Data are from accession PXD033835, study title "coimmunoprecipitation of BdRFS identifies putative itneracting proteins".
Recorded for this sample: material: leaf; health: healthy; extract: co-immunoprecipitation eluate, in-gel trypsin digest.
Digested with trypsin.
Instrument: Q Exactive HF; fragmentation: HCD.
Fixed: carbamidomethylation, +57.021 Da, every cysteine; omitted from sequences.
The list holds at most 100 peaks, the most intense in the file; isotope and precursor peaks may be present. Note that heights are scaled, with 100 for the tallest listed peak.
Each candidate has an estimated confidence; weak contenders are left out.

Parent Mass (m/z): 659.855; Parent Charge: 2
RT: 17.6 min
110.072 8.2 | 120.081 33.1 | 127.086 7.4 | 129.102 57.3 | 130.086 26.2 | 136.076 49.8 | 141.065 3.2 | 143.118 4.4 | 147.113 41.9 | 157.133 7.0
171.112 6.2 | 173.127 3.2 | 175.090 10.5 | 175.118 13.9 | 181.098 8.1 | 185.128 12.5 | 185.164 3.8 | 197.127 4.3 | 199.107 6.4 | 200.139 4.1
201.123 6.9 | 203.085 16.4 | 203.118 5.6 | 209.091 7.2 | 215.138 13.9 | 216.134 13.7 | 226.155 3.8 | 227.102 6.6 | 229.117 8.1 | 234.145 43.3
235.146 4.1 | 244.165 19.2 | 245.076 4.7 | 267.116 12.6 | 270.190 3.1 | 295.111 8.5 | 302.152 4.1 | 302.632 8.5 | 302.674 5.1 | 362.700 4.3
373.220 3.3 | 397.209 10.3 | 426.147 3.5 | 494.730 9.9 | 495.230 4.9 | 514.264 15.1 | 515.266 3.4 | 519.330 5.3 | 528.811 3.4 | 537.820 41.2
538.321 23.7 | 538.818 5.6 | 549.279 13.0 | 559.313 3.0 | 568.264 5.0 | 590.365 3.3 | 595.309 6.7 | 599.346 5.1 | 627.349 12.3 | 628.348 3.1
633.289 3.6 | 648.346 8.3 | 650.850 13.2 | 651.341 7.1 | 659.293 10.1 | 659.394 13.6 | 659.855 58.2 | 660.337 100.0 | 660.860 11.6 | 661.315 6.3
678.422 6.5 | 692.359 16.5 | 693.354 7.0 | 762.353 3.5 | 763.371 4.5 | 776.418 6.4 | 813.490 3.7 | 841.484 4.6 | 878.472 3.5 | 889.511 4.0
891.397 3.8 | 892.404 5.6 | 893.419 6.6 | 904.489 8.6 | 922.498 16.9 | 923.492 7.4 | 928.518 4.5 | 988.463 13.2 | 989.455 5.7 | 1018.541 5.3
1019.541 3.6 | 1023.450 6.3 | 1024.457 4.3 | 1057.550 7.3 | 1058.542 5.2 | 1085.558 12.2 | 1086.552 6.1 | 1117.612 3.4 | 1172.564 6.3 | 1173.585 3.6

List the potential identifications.
1. EDLRIPPTYSK (0.99)

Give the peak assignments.
129.102 y1-H2O, 130.086 y1-NH3, 136.076 Y immonium, 147.113 y1, 216.134 y2-H2O, 234.145 y2, 235.146 y2+i, 245.076 b2, 362.700 b6^2, 397.209 y3, 514.264 b4, 515.266 b4+i, 528.811 y9-H2O^2, 537.820 y9^2, 538.321 y9^2+i, 595.309 y5, 627.349 b5, 628.348 b5+i, 650.850 p-H2O^2, 651.341 p-NH3^2, 659.855 p^2, 692.359 y6, 904.489 b8-H2O, 922.498 b8, 1085.558 b9, 1086.552 b9+i

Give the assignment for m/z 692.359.
m/z 692.359 is due to y6, that is, the last 6 residues (PPTYSK), charge 1+.

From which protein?
Ribulose bisphosphate carboxylase large chain (rbcL, B3TN59), residues 136 to 146; it is shared, with other genes numbering 3.

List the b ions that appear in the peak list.
b2, b4, b5, b6, b8 and b9.